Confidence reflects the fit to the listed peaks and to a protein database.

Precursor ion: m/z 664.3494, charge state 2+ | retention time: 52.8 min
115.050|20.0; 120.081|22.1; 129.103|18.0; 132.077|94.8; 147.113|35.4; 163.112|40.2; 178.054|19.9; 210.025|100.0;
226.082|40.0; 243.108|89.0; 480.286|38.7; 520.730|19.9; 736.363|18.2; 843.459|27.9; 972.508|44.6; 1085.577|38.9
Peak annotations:
y1+: 147.113
y4+: 480.286
y7+: 843.459
y8+: 972.508
y9+: 1085.577
b2+: 243.108
y1-H2O+: 129.103
b2-NH3+: 226.082
F immonium: 120.081
Rank 1: NQLESYIFSVK (uncertain) or NQLESYLFSVK (uncertain)
Leucine and isoleucine cannot be told apart here.
Neutral mass: 1326.684 Da

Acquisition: Proteins were proteolysed with trypsin. MS/MS on Q Exactive, fragmentation by HCD.